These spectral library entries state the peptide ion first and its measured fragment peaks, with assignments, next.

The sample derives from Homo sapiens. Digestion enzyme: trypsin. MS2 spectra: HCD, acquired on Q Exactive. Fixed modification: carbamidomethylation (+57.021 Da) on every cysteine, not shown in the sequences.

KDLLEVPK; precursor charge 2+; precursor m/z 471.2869
129.102   100 "y1-H2O"
244.165   84 "y2"
272.171   45
175.119   33
147.113   31 "y1"
813.470   25 "y7"
226.155   23 "y2-H2O"
385.219   22
110.071   22
120.081   20
516.259   19
130.086   17 "y1-NH3"
101.071   13
342.202   13 "internal DLL"
698.407   12 "b6"
462.773   11 "prec-NH3++"
599.339   11 "b5"
425.260   11
502.298   10
227.102   10 "b2-NH3"
343.233   10 "y3"
102.055   9 "imm. E"
449.267   9
243.133   9
226.118   9 "b2-H2O"
582.311   9 "b5-NH3"
488.264   9
203.102   9
760.324   9
244.128   9 "b2"
143.118   8
229.118   8
601.356   8
136.076   8
389.214   8
258.145   8
728.404   8
845.341   7
356.218   7 "internal LLE"
896.493   7
670.412   7 "a6"
129.066   7
585.365   7 "y5"
629.340   7
357.212   7 "b3"
201.123   7
155.081   6
631.352   6
799.430   6
199.108   6
340.186   6 "b3-NH3"
422.239   6
652.424   6
140.070   6
698.449   6 "y6"
101.108   6 "a1"
499.298   6
553.355   6
767.452   6
611.847   5
548.244   5
240.134   5
440.250   5
185.092   5
Conf.: near certain

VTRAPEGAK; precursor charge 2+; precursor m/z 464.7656
905.448   100
129.102   73 "y1-H2O"
175.119   36
147.113   25 "y1"
782.412   23 "b8"
754.417   19 "a8"
712.294   19
711.375   18 "b7"
130.086   16 "y1-NH3"
549.241   15
654.355   13 "b6"
771.328   12
275.171   11 "y3"
725.324   11
753.318   9
218.150   8 "y2"
455.706   8
683.242   7
414.684   7
112.087   7 "imm. R-NH3"
286.151   7
272.172   7
888.423   6
800.421   6
401.177   5
811.337   5
455.757   5 "prec-H2O++"
626.358   5 "a6"
208.103   4
361.025   4
455.210   4
415.228   4 "y8++"
829.448   4 "y8"
711.292   4
110.071   4
100.603   4
700.264   4
434.203   4
173.128   4 "a2"
406.171   4
357.223   4 "b3"
304.161   3
624.267   3
143.117   3
812.424   3 "y8-NH3"
353.176   3
409.229   3
303.878   3
216.133   3
379.196   3
255.145   3
640.231   2
228.170   2
428.262   2 "b4"
548.231   2
433.201   2
806.381   2
200.139   2 "y2-H2O"
612.309   2
129.108   2
201.122   2 "b2"
828.359   1
418.203   1
100.715   1
Conf.: near certain